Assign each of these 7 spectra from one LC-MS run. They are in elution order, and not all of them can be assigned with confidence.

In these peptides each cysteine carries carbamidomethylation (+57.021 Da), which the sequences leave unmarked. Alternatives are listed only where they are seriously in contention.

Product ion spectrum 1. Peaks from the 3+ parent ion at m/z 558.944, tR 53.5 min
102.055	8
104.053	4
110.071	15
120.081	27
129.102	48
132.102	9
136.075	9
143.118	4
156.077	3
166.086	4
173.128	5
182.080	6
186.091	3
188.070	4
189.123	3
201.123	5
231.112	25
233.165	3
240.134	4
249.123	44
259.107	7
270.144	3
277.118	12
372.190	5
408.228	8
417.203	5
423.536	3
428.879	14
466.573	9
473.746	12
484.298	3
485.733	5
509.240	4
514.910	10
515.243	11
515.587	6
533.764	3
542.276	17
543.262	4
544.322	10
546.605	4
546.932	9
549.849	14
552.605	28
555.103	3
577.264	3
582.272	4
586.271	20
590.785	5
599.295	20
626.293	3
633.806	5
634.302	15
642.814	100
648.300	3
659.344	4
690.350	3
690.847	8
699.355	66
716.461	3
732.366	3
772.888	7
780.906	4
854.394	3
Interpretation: EFLSNHMRDAQGRL via the M+1 peak (0.99)
Modified residues: none; Chemical formula: C70H112N24O22S; Protein match: Tricarboxylate transport protein, mitochondrial (SLC25A1, P53007); Protein's organism: Homo sapiens
Interpreted peaks:
| m/z | ion |
|---|---|
| 642.814 | y11++ |
| 699.355 | y12++ |
| 249.123 | a2+ |
| 552.605 | parent-H2O+++ |
| 120.081 | imm. F |
| 599.295 | y10++ |
| 542.276 | y9++ |
| 634.302 | y11-NH3++ |
| 110.071 | imm. H |
| 428.879 | y11+++ |
| 473.746 | y8++ |
| 277.118 | b2+ |
| 544.322 | y5+ |
| 466.573 | y12+++ |
| 132.102 | y1+ |
| 102.055 | a1+ |
| 690.847 | y12-NH3++ |
| 408.228 | y7++ |
| 772.888 | y13++ |
| 259.107 | b2-H2O+ |
| 633.806 | y11-H2O++ |
| 173.128 | internal-LS-CO |
| 590.785 | y10-NH3++ |
| 201.123 | internal-LS |
| 372.190 | b3-H2O+ |
| 659.344 | y6+ |
| 104.053 | imm. M |
| 533.764 | y9-NH3++ |
| 690.350 | y12-H2O++ |

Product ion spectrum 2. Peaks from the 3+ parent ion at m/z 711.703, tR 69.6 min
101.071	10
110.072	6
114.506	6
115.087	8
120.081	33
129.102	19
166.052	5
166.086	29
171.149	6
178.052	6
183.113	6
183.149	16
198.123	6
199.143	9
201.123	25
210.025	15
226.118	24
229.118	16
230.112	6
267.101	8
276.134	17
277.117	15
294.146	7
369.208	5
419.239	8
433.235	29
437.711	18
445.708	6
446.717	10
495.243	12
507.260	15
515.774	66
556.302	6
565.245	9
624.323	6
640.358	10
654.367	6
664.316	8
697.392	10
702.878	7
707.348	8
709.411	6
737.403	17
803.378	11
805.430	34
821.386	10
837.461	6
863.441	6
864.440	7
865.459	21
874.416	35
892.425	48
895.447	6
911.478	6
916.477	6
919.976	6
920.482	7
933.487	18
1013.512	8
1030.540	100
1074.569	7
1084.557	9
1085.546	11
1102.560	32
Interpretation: EVVNQHNAPIPQGGRGAIQF via the M+1 peak (0.99)
Modified residues: none; Chemical formula: C93H146N30O28; Protein match: Protein transport protein Sec23A (SEC23A, Q15436); Protein's organism: Homo sapiens
Interpreted peaks:
| m/z | ion |
|---|---|
| 1030.540 | y10+ |
| 515.774 | y10++ |
| 892.425 | b8+ |
| 874.416 | b8-H2O+ |
| 805.430 | y8+ |
| 120.081 | imm. F |
| 1102.560 | b10+ |
| 166.086 | y1+ |
| 201.123 | a2+ |
| 226.118 | internal-PQ |
| 437.711 | b8-H2O++ |
| 933.487 | y9+ |
| 276.134 | y2-H2O+ |
| 229.118 | b2+ |
| 507.260 | y10-NH3++ |
| 277.117 | y2-NH3+ |
| 495.243 | b9++ |
| 803.378 | b7-H2O+ |
| 446.717 | b8++ |
| 101.071 | imm. Q |
| 821.386 | b7+ |
| 1084.557 | b10-H2O+ |
| 199.143 | internal-VV |
| 1013.512 | y10-NH3+ |
| 707.348 | b6+ |
| 920.482 | b18++ isotope |
| 1074.569 | a10+ |
| 294.146 | y2+ |
| 171.149 | internal-VV-CO |
| 198.123 | internal-PQ-CO |
| 863.441 | b17++ |
| 919.976 | b18++ |
| 110.072 | imm. H |

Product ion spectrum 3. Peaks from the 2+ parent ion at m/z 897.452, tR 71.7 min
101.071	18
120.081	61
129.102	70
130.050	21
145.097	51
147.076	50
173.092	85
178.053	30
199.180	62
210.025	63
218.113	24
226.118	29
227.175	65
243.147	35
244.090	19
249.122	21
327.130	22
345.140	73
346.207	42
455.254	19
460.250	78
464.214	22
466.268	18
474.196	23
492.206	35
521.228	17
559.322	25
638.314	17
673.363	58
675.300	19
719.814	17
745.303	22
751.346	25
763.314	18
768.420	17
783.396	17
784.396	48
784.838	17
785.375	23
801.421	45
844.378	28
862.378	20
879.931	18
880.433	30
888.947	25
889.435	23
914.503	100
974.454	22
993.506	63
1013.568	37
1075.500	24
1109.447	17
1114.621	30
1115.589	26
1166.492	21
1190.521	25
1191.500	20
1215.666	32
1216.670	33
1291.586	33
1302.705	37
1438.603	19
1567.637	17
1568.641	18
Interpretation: TAGDFSTTVIQNVNKAQ (0.99)
Modified residues: none; Chemical formula: C76H124N22O28; Protein match: V-type proton ATPase subunit D (ATP6V1D, Q9Y5K8); Protein's organism: Homo sapiens; Termini: one end was not made by the enzyme
Interpreted peaks:
| m/z | ion |
|---|---|
| 914.503 | y8+ |
| 173.092 | b2+ |
| 460.250 | y4+ |
| 345.140 | b4+ |
| 120.081 | imm. F |
| 673.363 | y6+ |
| 145.097 | a2+ |
| 147.076 | y1+ |
| 784.396 | y7-NH3+ |
| 801.421 | y7+ |
| 346.207 | y3+ |
| 1302.705 | y12+ |
| 1013.568 | y9+ |
| 492.206 | b5+ |
| 243.147 | internal-NK |
| 1216.670 | y11+ isotope |
| 1215.666 | y11+ |
| 1114.621 | y10+ |
| 888.947 | parent-NH3++ |
| 559.322 | y5+ |
| 218.113 | y2+ |
| 474.196 | b5-H2O+ |
| 327.130 | b4-H2O+ |
| 464.214 | a5+ |
| 130.050 | y1-NH3+ |
| 244.090 | internal-AGD |
| 101.071 | imm. Q |

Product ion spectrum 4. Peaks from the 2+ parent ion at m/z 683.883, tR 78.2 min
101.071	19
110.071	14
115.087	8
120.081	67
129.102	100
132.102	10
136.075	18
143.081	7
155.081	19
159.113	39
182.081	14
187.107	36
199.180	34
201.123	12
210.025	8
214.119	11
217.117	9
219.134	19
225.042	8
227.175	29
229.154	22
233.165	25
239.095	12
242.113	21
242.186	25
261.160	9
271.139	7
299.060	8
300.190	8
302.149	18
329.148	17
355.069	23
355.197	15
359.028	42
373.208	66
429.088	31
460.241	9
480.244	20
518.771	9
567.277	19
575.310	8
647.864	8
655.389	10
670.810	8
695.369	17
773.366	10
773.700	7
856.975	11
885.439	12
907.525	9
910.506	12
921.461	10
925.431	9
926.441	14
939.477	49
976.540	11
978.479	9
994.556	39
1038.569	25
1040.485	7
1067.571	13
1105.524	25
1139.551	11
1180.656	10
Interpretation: SVIKPPLGDSPGSL (0.99)
Modified residues: none; Chemical formula: C61H103N15O20; Protein match: WD repeat-containing protein 47 (WDR47, O94967); Protein's organism: Homo sapiens; Termini: one end was not made by the enzyme
Interpreted peaks:
| m/z | ion |
|---|---|
| 373.208 | y4+ |
| 939.477 | y10+ |
| 994.556 | b10+ |
| 159.113 | a2+ |
| 187.107 | b2+ |
| 242.113 | internal-SPG |
| 480.244 | internal-PPLGD |
| 567.277 | internal-PPLGDS |
| 219.134 | y2+ |
| 355.197 | y4-H2O+ |
| 1067.571 | y11+ |
| 201.123 | y2-H2O+ |
| 976.540 | b10-H2O+ |
| 921.461 | y10-H2O+ |
| 132.102 | y1+ |
| 1180.656 | y12+ |
| 907.525 | b9+ |
| 460.241 | y5+ |
| 300.190 | b3+ |

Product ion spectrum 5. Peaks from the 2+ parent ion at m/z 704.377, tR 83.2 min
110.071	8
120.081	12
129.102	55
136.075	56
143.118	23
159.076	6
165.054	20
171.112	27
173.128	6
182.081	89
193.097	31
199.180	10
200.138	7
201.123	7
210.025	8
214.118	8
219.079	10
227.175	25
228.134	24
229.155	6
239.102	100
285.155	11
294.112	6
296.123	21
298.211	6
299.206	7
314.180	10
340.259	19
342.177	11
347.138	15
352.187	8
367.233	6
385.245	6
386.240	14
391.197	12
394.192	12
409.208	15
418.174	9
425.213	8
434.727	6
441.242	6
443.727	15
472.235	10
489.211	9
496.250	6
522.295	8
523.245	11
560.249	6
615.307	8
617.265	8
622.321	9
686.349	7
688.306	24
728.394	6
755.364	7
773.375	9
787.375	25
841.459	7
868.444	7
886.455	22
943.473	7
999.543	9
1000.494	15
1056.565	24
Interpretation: SAKVNN[Deamidated]ASLIGLGY (0.55); else SAKVN[Deamidated]NASLIGLGY (0.40)
Protein match: Non-selective voltage-gated ion channel VDAC3 (VDAC3, Q9Y277); Protein's organism: Homo sapiens
Interpreted peaks (first sequence):
| m/z | ion |
|---|---|
| 239.102 | y2+ |
| 182.081 | y1+ |
| 136.075 | imm. Y |
| 171.112 | internal-IG |
| 227.175 | internal-LI |
| 1056.565 | b11+ |
| 228.134 | internal-GLG |
| 143.118 | internal-IG-CO |
| 886.455 | b9+ |
| 443.727 | b9++ |
| 409.208 | y4+ |
| 386.240 | b4+ |
| 391.197 | y4-H2O+ |
| 199.180 | internal-LI-CO |
| 999.543 | b10+ |
| 773.375 | b8+ |
| 352.187 | y3+ |
| 615.307 | b6+ |
| 214.118 | internal-VN |
| 522.295 | y5+ |
| 868.444 | b9-H2O+ |
| 201.123 | internal-SL |
| 686.349 | b7+ |
| 200.138 | internal-AK |
| 299.206 | internal-AKV |
| 755.364 | b8-H2O+ |
| 173.128 | internal-SL-CO |
| 434.727 | b9-H2O++ |
| 159.076 | b2+ |
| 385.245 | internal-ASLI |

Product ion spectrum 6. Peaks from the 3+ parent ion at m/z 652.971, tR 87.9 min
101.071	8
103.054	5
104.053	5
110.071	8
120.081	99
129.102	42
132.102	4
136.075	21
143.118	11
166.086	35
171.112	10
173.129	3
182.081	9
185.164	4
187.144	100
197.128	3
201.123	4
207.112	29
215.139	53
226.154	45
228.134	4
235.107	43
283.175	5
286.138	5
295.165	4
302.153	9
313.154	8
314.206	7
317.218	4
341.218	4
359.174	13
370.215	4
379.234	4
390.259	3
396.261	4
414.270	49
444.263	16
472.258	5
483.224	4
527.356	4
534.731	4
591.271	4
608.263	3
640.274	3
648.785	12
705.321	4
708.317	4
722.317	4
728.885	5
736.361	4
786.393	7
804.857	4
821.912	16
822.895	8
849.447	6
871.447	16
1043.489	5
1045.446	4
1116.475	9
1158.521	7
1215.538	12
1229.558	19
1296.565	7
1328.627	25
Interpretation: AYIPNHCSGKTADLDFF via the M+1 peak (0.90)
Modified residues: only the fixed ones; Chemical formula: C88H126N22O27S; Protein match: Microtubule-associated protein 1A (MAP1A, P78559); Protein's organism: Homo sapiens
Interpreted peaks:
| m/z | ion |
|---|---|
| 120.081 | imm. F |
| 235.107 | b2+ |
| 166.086 | y1+ |
| 207.112 | a2+ |
| 136.075 | imm. Y |
| 313.154 | y2+ |
| 110.071 | imm. H |
| 804.857 | y14++ |
| 708.317 | b13++ |

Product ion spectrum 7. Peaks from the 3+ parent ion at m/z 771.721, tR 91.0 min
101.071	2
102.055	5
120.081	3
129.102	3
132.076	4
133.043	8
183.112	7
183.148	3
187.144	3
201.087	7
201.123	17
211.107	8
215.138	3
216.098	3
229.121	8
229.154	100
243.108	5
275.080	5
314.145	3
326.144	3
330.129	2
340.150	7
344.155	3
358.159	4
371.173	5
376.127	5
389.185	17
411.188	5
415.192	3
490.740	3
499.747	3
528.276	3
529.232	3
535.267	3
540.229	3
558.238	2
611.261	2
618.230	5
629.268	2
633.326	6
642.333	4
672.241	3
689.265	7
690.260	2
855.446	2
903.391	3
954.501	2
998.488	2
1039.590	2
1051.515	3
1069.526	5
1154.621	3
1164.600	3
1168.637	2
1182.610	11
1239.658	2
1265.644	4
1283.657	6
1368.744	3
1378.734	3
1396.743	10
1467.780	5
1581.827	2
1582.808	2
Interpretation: EVEAEAVNRAITIANQTNCPL (0.99)
Modified residues: only the fixed ones; Chemical formula: C96H161N29O35S; Protein match: Dihydropyrimidinase-related protein 2 (DPYSL2, Q16555); Protein's organism: Homo sapiens; Termini: one end was not made by the enzyme
Interpreted peaks:
| m/z | ion |
|---|---|
| 229.154 | y2+ |
| 201.123 | a2+ |
| 389.185 | y3+ |
| 1182.610 | b11+ |
| 1396.743 | b13+ |
| 229.121 | b2+ |
| 211.107 | b2-H2O+ |
| 133.043 | imm. C(cam) |
| 340.150 | b3-H2O+ |
| 201.087 | internal-EA |
| 1283.657 | b12+ |
| 633.326 | b12-H2O++ |
| 275.080 | internal-NC |
| 371.173 | y3-H2O+ |
| 376.127 | internal-TNC |
| 1069.526 | b10+ |
| 1467.780 | b14+ |
| 243.108 | internal-NQ |
| 411.188 | b4-H2O+ |
| 102.055 | a1+ |
| 358.159 | b3+ |
| 1265.644 | b12-H2O+ |
| 642.333 | b12++ |
| 344.155 | internal-NQT |
| 314.145 | internal-ANQ |
| 1164.600 | b11-H2O+ |
| 490.740 | b9-H2O++ |
| 540.229 | b5-H2O+ |
| 1154.621 | a11+ |
| 535.267 | b10++ |
| 1368.744 | a13+ |
| 415.192 | internal-ANQT |
| 215.138 | internal-IT |
| 1051.515 | b10-H2O+ |
| 1378.734 | b13-H2O+ |
| 326.144 | internal-NQT-H2O |
| 187.144 | internal-IT-CO |
| 499.747 | b9++ |
| 216.098 | internal-TN |
| 611.261 | b6-H2O+ |
| 101.071 | imm. Q |
| 330.129 | internal-EAE |
| 998.488 | b9+ |
| 558.238 | b5+ |
| 855.446 | b16++ |
| 1581.827 | b15+ |

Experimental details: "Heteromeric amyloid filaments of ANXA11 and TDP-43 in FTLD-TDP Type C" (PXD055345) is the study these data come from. The sample analysed here came from Homo sapiens. Recorded for this sample: material: prefrontal cortex, sarkosyl-insoluble filament extract; clinical group: FTLD-TDP type C; extract: sarkosyl-insoluble, chymotrypsin digest; fraction: 4. Protease used: chymotrypsin. Fragmentation by HCD; spectra measured on Q Exactive Plus.